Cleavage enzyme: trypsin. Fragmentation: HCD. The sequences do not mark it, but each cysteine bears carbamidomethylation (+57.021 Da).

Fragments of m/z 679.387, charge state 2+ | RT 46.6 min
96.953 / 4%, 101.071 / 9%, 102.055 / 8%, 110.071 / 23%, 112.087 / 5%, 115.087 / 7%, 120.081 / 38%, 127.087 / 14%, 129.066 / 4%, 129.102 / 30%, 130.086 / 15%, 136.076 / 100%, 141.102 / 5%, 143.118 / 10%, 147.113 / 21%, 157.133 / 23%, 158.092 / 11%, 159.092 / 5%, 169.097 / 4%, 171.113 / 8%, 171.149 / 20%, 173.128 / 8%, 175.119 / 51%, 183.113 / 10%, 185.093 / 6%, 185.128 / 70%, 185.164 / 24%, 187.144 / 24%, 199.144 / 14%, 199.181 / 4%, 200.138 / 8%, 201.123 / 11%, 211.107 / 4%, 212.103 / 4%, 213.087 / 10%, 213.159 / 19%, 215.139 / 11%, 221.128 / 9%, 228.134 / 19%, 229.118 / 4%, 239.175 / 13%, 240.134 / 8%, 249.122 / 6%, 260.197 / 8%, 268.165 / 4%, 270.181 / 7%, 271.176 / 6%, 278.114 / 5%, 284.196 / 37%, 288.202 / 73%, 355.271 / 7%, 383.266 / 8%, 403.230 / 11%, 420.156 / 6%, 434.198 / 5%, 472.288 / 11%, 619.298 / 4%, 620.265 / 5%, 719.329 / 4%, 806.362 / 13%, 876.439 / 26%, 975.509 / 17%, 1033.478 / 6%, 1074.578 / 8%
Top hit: IAVVVGSITDDIR
Confidence: moderate, 80%
Runners-up: LAVVVGTVTDDIR (very weak, 5%); something else (very weak, 15%)
More than one sequence is compatible with the scan.
Neutral mass: 1356.759 Da
Fragment annotation under the best match:
175.119  y1 +R
288.202  y2 +I
403.230  y3 +D
619.298  y5 +TD
876.439  y8 +GSI
975.509  y9 +V
1074.578  y10 +V
185.128  b2 +IA
284.196  b3 +V
383.266  b4 +V
158.092  y1-NH3
271.176  y2-NH3
157.133  a2
355.271  a4
270.181  int. AVV
112.087  R-NH3 immonium